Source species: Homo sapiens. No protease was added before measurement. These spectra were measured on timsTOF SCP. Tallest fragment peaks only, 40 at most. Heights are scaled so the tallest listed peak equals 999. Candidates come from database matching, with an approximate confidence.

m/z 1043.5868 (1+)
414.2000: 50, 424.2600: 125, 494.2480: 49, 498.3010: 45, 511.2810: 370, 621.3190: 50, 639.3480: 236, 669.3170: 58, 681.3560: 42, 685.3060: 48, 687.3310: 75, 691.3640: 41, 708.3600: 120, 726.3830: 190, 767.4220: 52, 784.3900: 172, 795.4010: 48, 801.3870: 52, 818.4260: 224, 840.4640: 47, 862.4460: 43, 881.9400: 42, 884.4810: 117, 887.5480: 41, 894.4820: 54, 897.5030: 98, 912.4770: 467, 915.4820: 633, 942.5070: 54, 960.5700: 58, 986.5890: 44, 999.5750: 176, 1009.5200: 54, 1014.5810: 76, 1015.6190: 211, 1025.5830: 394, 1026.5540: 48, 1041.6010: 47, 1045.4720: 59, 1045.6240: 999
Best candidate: KPPTSQSSVL 99%
Modified residues: none
Molecular formula: C45H78N12O16
Theoretical neutral mass: 1042.5659 Da
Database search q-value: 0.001
Protein: Ubiquitin-associated protein 2 (UBAP2, Q5T6F2)
Protein positions: 411-420
Measured neutral mass: 1042.580 Da
Peak labels:
| m/z | ion |
|---|---|
| 818.4260 | y8 |
| 915.4820 | y9 |
| 424.2600 | b4 |
| 511.2810 | b5 |
| 639.3480 | b6 |
| 726.3830 | b7 |
| 912.4770 | b9 |
| 801.3870 | y8-NH3 |
| 708.3600 | b7-H2O |
| 795.4010 | b8-H2O |
| 894.4820 | b9-H2O |
| 884.4810 | a9 |
| 1025.5830 | parent-H2O |
| 1026.5540 | parent-NH3 |
| 414.2000 | internal PTSQ |